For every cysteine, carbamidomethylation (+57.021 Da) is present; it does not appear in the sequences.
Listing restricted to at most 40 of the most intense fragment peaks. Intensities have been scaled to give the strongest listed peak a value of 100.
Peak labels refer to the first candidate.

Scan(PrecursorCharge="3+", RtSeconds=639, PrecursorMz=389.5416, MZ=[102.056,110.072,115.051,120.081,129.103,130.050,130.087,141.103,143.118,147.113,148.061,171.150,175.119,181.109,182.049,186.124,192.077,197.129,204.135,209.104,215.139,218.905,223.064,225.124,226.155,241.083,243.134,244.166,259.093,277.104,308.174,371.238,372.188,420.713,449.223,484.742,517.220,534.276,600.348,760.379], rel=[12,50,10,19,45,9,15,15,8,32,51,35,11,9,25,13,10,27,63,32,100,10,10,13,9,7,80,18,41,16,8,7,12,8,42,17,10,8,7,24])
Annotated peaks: 147.113 (y1 +K), 244.166 (y2 +P), 600.348 (y4 +NK(+114.04)), 760.379 (y5 +C), 449.223 (y6++ +H), 484.742 (y7++ +A), 534.276 (y8++ +V), 129.103 (y1-H2O), 130.087 (y1-NH3), 226.155 (y2-H2O), 171.150 (a2), 308.174 (internal VAH), 517.220 (internal CNK(+114.04)), 110.072 (Imm-H)
Best match: VVAHCNK(+114.04)PK (99%)
PTMs: a diglycine remnant of ubiquitin on K7 | Formula: C49H83N17O14S | Theoretical neutral mass: 1165.6026 Da | Explained intensity: 34% | Backbone bonds with an ion: 7 of 8 | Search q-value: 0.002 | Protein match: Diacylglycerol lipase-beta (DAGLB, Q8NCG7) | Residues whose order the peaks leave open: N6-K7

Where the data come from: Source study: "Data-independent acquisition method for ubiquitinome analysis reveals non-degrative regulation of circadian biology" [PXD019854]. Sampled organism(s): Homo sapiens. The proteins had been digested by trypsin. Setup: Q Exactive, HCD.